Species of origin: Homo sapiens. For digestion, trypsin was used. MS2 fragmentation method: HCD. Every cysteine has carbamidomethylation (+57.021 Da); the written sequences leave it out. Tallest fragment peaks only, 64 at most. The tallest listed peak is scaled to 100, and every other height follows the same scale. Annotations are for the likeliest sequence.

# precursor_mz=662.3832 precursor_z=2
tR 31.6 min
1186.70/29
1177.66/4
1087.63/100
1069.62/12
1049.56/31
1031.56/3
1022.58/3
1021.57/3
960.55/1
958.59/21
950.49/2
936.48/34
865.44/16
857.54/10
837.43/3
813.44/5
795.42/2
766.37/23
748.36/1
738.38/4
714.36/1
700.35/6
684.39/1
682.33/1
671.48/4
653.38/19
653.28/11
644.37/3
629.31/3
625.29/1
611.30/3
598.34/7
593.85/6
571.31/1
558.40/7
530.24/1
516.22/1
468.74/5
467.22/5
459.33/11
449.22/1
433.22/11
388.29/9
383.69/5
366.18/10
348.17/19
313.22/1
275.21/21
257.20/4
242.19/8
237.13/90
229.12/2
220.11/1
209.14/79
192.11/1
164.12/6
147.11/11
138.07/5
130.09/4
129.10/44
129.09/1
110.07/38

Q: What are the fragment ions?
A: y1+ 147.11; y2+ 275.21; y3+ 388.29; y4+ 459.33; y5+ 558.40; y6+ 671.48; y8+ 857.54; y9+ 958.59; y10+ 1087.63; y11+ 1186.70; y11++ 593.85; b2+ 237.13; b3+ 366.18; b4+ 467.22; b6+ 653.28; b7+ 766.37; b7++ 383.69; b8+ 865.44; b8++ 433.22; b9+ 936.48; b9++ 468.74; b10+ 1049.56; b11+ 1177.66; y1-H2O+ 129.10; y1-NH3+ 130.09; y2-H2O+ 257.20; y10-H2O+ 1069.62; b3-H2O+ 348.17; b4-H2O+ 449.22; b7-H2O+ 748.36; a2+ 209.14; a6+ 625.29; a7+ 738.38; a10+ 1021.57; parent-H2O++ 653.38; int. VE 229.12; int. LK 242.19; int. ALK 313.22; immonium H 110.07

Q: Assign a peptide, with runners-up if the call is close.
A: HVETGEIVALKK (0.99)

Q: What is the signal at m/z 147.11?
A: At m/z 147.11: y1+, corresponding to the last residue (K), charge 1+.

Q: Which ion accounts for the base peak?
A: The ion observed at m/z 1087.63 is y10+. It represents the last 10 residues (ETGEIVALKK), charge 1+.